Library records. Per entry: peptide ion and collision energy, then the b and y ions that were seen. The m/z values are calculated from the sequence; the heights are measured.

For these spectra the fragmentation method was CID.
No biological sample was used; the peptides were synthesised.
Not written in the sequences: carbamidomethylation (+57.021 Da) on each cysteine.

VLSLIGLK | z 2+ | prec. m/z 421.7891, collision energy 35
#1 peak 213.160 I=290 b2
#2 peak 300.192 I=20 b3
#3 peak 317.218 I=50 y3
#4 peak 413.276 I=889 b4
#5 peak 430.302 I=30 y4
#6 peak 526.360 I=20 b5
#7 peak 543.386 I=30 y5
#8 peak 630.419 I=999 y6
#9 peak 696.465 I=10 b7
#10 peak 743.503 I=50 y7

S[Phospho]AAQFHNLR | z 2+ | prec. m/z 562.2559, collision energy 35
#1 peak 175.119 I=90 y1
#2 peak 270.156 I=60 y4²⁺
#3 peak 288.203 I=110 y2
#4 peak 310.080 I=80 b3
#5 peak 343.690 I=70 y5²⁺
#6 peak 361.637 I=10 b6²⁺
#7 peak 402.246 I=370 y3
#8 peak 407.720 I=539 y6²⁺
#9 peak 418.658 I=10 b7²⁺
#10 peak 438.138 I=140 b4
#11 peak 443.238 I=599 y7²⁺
#12 peak 478.757 I=999 y8²⁺
#13 peak 539.305 I=569 y4
#14 peak 585.207 I=60 b5
#15 peak 686.373 I=529 y5
#16 peak 722.266 I=130 b6
#17 peak 814.432 I=440 y6
#18 peak 836.309 I=50 b7
#19 peak 885.469 I=30 y7
#20 peak 949.393 I=130 b8

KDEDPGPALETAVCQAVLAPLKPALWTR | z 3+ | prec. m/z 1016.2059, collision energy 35
#1 peak 436.261 I=10 y7²⁺
#2 peak 488.199 I=130 b4
#3 peak 541.329 I=40 y9²⁺
#4 peak 577.272 I=30 b11²⁺
#5 peak 633.390 I=20 y11²⁺
#6 peak 642.273 I=20 b6
#7 peak 682.924 I=20 y12²⁺
#8 peak 742.340 I=20 b14²⁺
#9 peak 743.420 I=160 y6
#10 peak 806.370 I=20 b15²⁺
#11 peak 810.363 I=20 b8
#12 peak 841.888 I=110 b16²⁺
#13 peak 862.487 I=20 y15²⁺
#14 peak 871.515 I=30 y7
#15 peak 891.422 I=60 b17²⁺
#16 peak 912.022 I=20 y16²⁺
#17 peak 923.447 I=30 b9
#18 peak 947.540 I=50 y17²⁺
#19 peak 983.483 I=60 b19²⁺
#20 peak 984.599 I=30 y8
#21 peak 998.064 I=50 y18²⁺
#22 peak 1052.490 I=20 b10
#23 peak 1062.585 I=50 y19²⁺
#24 peak 1081.652 I=420 y9
#25 peak 1119.127 I=30 y20²⁺
#26 peak 1152.689 I=170 y10
#27 peak 1153.537 I=100 b11
#28 peak 1154.646 I=40 y21²⁺
#29 peak 1203.172 I=60 y22²⁺
#30 peak 1224.574 I=20 b12
#31 peak 1231.683 I=40 y23²⁺
#32 peak 1236.644 I=50 b24²⁺
#33 peak 1265.773 I=130 y11
#34 peak 1280.209 I=999 y24²⁺
#35 peak 1323.643 I=40 b13
#36 peak 1337.723 I=30 y25²⁺
#37 peak 1364.841 I=40 y12
#38 peak 1402.244 I=10 y26²⁺
#39 peak 1435.878 I=20 y13
#40 peak 1436.749 I=20 b27²⁺
#41 peak 1459.758 I=30 y27²⁺
#42 peak 1894.922 I=10 b18
#43 peak 1965.959 I=30 b19

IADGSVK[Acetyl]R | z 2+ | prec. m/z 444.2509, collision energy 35
#1 peak 175.119 I=60 y1
#2 peak 185.128 I=280 b2
#3 peak 300.155 I=130 b3
#4 peak 345.224 I=80 y2
#5 peak 352.190 I=80 y6²⁺
#6 peak 357.177 I=30 b4
#7 peak 387.709 I=30 y7²⁺
#8 peak 531.325 I=70 y4
#9 peak 543.277 I=20 b6
#10 peak 588.346 I=190 y5
#11 peak 703.373 I=999 y6
#12 peak 713.383 I=40 b7
#13 peak 774.410 I=160 y7

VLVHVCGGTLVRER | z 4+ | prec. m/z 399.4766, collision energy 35
#1 peak 213.160 I=60 b2
#2 peak 383.207 I=30 b7²⁺
#3 peak 428.559 I=60 y11³⁺
#4 peak 444.257 I=10 y8²⁺
#5 peak 462.242 I=999 b9²⁺
#6 peak 499.277 I=350 y13³⁺
#7 peak 524.272 I=20 y9²⁺
#8 peak 573.806 I=50 y10²⁺

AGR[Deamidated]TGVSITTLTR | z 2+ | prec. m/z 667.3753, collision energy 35
#1 peak 276.167 I=90 y2
#2 peak 286.151 I=140 b3
#3 peak 387.199 I=150 b4
#4 peak 389.251 I=100 y3
#5 peak 444.220 I=30 b5
#6 peak 490.298 I=260 y4
#7 peak 524.803 I=70 y10²⁺
#8 peak 543.289 I=200 b6
#9 peak 591.346 I=470 y5
#10 peak 603.346 I=140 y11²⁺
#11 peak 630.321 I=50 b7
#12 peak 631.857 I=50 y12²⁺
#13 peak 704.430 I=290 y6
#14 peak 743.405 I=120 b8
#15 peak 791.462 I=999 y7
#16 peak 844.452 I=90 b9
#17 peak 890.531 I=210 y8
#18 peak 945.500 I=50 b10
#19 peak 947.552 I=579 y9
#20 peak 1048.600 I=579 y10
#21 peak 1058.584 I=90 b11
#22 peak 1159.632 I=30 b12
#23 peak 1205.685 I=10 y11

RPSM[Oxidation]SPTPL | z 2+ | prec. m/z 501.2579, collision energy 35
#1 peak 229.155 I=689 y2
#2 peak 254.161 I=30 b2
#3 peak 330.202 I=10 y3
#4 peak 387.184 I=20 b7²⁺
#5 peak 427.255 I=100 y4
#6 peak 435.711 I=110 b8²⁺
#7 peak 488.229 I=30 b4
#8 peak 514.287 I=20 y5
#9 peak 575.261 I=50 b5
#10 peak 748.355 I=20 y7
#11 peak 773.361 I=999 b7

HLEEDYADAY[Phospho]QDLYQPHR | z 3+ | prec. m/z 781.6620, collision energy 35
#1 peak 251.150 I=70 b2
#2 peak 312.178 I=40 y2
#3 peak 350.680 I=40 y5²⁺
#4 peak 380.193 I=30 b3
#5 peak 407.222 I=50 y6²⁺
#6 peak 409.231 I=999 y3
#7 peak 429.685 I=40 b7²⁺
#8 peak 464.735 I=40 y7²⁺
#9 peak 487.199 I=50 b8²⁺
#10 peak 509.235 I=40 b4
#11 peak 522.717 I=20 b9²⁺
#12 peak 528.765 I=30 y8²⁺
#13 peak 537.289 I=440 y4
#14 peak 624.262 I=170 b5
#15 peak 644.232 I=80 b10²⁺
#16 peak 650.280 I=90 y9²⁺
#17 peak 685.798 I=150 y10²⁺
#18 peak 700.353 I=440 y5
#19 peak 708.261 I=50 b11²⁺
#20 peak 743.312 I=80 y11²⁺
#21 peak 765.775 I=330 b12²⁺
#22 peak 787.326 I=80 b6
#23 peak 813.437 I=230 y6
#24 peak 822.317 I=330 b13²⁺
#25 peak 858.363 I=260 b7
#26 peak 860.362 I=160 y13²⁺
#27 peak 903.848 I=260 b14²⁺
#28 peak 917.875 I=40 y14²⁺
#29 peak 928.464 I=210 y7
#30 peak 967.878 I=90 b15²⁺
#31 peak 973.390 I=350 b8
#32 peak 982.397 I=90 y15²⁺
#33 peak 1016.404 I=20 b16²⁺
#34 peak 1044.427 I=400 b9
#35 peak 1046.918 I=450 y16²⁺
#36 peak 1056.522 I=100 y8
#37 peak 1084.933 I=120 b17²⁺
#38 peak 1103.460 I=200 y17²⁺
#39 peak 1287.457 I=210 b10
#40 peak 1299.552 I=50 y9
#41 peak 1370.589 I=20 y10
#42 peak 1415.515 I=60 b11
#43 peak 1530.542 I=150 b12
#44 peak 1556.653 I=10 y12
#45 peak 1643.626 I=110 b13
#46 peak 1806.689 I=40 b14
#47 peak 1934.748 I=20 b15

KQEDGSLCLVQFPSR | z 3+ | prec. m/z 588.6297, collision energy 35
#1 peak 175.119 I=20 y1
#2 peak 253.640 I=20 y4²⁺
#3 peak 257.161 I=10 b2
#4 peak 262.151 I=20 y2
#5 peak 317.669 I=90 y5²⁺
#6 peak 359.204 I=460 y3
#7 peak 367.203 I=130 y6²⁺
#8 peak 379.688 I=20 b7²⁺
#9 peak 386.203 I=20 b3
#10 peak 423.745 I=80 y7²⁺
#11 peak 459.703 I=90 b8²⁺
#12 peak 501.230 I=60 b4
#13 peak 503.761 I=200 y8²⁺
#14 peak 506.272 I=719 y4
#15 peak 516.245 I=390 b9²⁺
#16 peak 558.252 I=90 b5
#17 peak 560.303 I=80 y9²⁺
#18 peak 565.779 I=579 b10²⁺
#19 peak 603.819 I=10 y10²⁺
#20 peak 629.808 I=759 b11²⁺
#21 peak 632.329 I=20 y11²⁺
#22 peak 634.331 I=999 y5
#23 peak 645.284 I=50 b6
#24 peak 689.843 I=50 y12²⁺
#25 peak 703.343 I=569 b12²⁺
#26 peak 733.399 I=320 y6
#27 peak 751.869 I=30 b13²⁺
#28 peak 754.364 I=40 y13²⁺
#29 peak 758.368 I=110 b7
#30 peak 795.385 I=50 b14²⁺
#31 peak 818.393 I=320 y14²⁺
#32 peak 846.483 I=110 y7
#33 peak 918.399 I=90 b8
#34 peak 1006.514 I=30 y8
#35 peak 1031.483 I=140 b9
#36 peak 1130.551 I=90 b10

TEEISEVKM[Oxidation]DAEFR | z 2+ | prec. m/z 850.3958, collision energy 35
#1 peak 322.187 I=639 y2
#2 peak 360.140 I=370 b3
#3 peak 451.230 I=130 y3
#4 peak 473.224 I=110 b4
#5 peak 506.250 I=60 y8²⁺
#6 peak 522.267 I=999 y4
#7 peak 532.252 I=20 b9²⁺
#8 peak 560.256 I=90 b5
#9 peak 570.771 I=20 y9²⁺
#10 peak 614.287 I=290 y10²⁺
#11 peak 625.284 I=20 b11²⁺
#12 peak 637.294 I=290 y5
#13 peak 670.829 I=729 y11²⁺
#14 peak 689.299 I=190 b6
#15 peak 735.351 I=539 y12²⁺
#16 peak 763.340 I=90 b13²⁺
#17 peak 784.329 I=739 y6
#18 peak 788.367 I=320 b7
#19 peak 799.872 I=120 y13²⁺
#20 peak 912.424 I=849 y7
#21 peak 916.462 I=50 b8
#22 peak 1011.493 I=759 y8
#23 peak 1063.498 I=60 b9
#24 peak 1140.535 I=370 y9
#25 peak 1178.525 I=659 b10
#26 peak 1227.567 I=859 y10
#27 peak 1249.562 I=50 b11
#28 peak 1340.651 I=80 y11
#29 peak 1378.604 I=370 b12
#30 peak 1469.694 I=50 y12
#31 peak 1525.673 I=90 b13